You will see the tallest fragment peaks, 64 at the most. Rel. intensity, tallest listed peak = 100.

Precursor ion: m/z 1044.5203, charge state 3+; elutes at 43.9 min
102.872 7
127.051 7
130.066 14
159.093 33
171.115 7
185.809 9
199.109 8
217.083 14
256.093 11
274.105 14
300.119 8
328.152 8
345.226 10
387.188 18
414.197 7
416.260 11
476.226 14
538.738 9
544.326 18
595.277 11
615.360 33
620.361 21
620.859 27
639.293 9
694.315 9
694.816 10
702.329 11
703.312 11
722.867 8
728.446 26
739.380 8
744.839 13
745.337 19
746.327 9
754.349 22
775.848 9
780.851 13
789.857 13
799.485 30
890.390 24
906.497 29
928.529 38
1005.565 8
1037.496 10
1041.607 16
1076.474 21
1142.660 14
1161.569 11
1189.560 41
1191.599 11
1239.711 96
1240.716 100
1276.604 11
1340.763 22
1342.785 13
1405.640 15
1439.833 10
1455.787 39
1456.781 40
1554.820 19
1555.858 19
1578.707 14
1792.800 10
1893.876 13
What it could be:
#1 FGRDPEGMWLSETAVDTPTLEALAQAGIR (90%)
Modified residues: none | Mass error: -0.1 ppm | Intensity explained: 72% | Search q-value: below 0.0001 | Protein: Alpha-amylase/alpha-mannosidase (C3Y92_19115, A0A4P6HQ37) | Residues: 142-170
What each peak is: y12 isotope at 1240.72, y12 at 1239.71, b10 at 1189.56, y14 isotope at 1456.78, y14 at 1455.79, y9 at 928.53, imm W at 159.09, y6 at 615.36, y8 at 799.49, y12++ isotope at 620.86, y7 at 728.45, b8 at 890.39, y13 at 1340.76, y12++ at 620.36, b9 at 1076.47, b13-NH3++ at 745.34, int TAVD at 387.19, y5 at 544.33, y10 at 1041.61, b12 at 1405.64, b4 at 476.23, y11 at 1142.66, int SE at 217.08, b13-H2O++ at 744.84, b14-NH3++ at 780.85, b12++ at 703.31, b11 at 1276.60, b10++ at 595.28, b6 at 702.33, y4 at 416.26, y3 at 345.23, b12-NH3++ at 694.82, b9++ at 538.74, b12-H2O++ at 694.32, int TP at 199.11, int AV at 171.12

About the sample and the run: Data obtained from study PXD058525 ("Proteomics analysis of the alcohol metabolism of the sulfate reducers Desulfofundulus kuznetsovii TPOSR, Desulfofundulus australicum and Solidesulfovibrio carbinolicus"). Experimental condition: material: cells; genotype: wild type; treatment: electron donor: ethanol; dose: 20 mM; medium: sulfate basal medium with cobalt and vitamin B12; time: mid-exponential phase. The proteins underwent trypsin digestion. The peptide ions were fragmented by HCD; the mass spectrometer was Orbitrap Exploris 480.